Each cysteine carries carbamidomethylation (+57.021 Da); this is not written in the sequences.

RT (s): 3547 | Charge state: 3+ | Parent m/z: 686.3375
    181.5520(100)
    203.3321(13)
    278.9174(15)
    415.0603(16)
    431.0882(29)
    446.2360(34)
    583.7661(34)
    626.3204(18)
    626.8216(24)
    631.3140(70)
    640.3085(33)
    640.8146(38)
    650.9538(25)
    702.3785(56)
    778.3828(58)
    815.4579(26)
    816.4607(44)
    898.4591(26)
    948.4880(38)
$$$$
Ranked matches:
1. NM(+15.99)GPRPGAPSQGLFGQPSSR: 90%
Chemical formula: C86H137N29O28S
Calculated monoisotopic mass: 2055.9909 Da
Error: -0.1 ppm
Cleavages seen: 6 of 19
Source protein: Nuclear receptor coactivator 5 (Ncoa5, Q91W39)
Position in protein: 496-515
Taxon: Mus musculus
Neutral mass: 2055.991 Da
Explained peaks:
446.24 y4
583.77 b12 2+
631.31 y6
640.31 b13 2+
640.81 b13 2+ 13C
778.38 y7
898.46 y18 2+
948.49 y9

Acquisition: Species sampled: Mus musculus. Immortalized mouse bone-marrow-derived macrophages were stimulated with hexa-acylated Kdo2-lipid A or tetra-acylated lipid IVa extracellularly, by transfection, or by Pam3CSK4 priming followed by transfection (non-canonical inflammasome stimulation), and profiled by label-free proteomics. These runs are a pilot comparing acyloxyacyl hydrolase (AOAH) knockout and wild-type macrophages under double stimulation with Kdo2-lipid A. Sample conditions: strain: immortalized bone-marrow-derived macrophages (iBMDM); material: cells; genotype: AOAH knockout; treatment: Pam3CSK4 priming then transfected Kdo2-lipid A (double stimulation); time: 6 h priming then 24 h transfection. The sample was digested using trypsin. Note that the data were acquired on LTQ Orbitrap Elite with HCD fragmentation.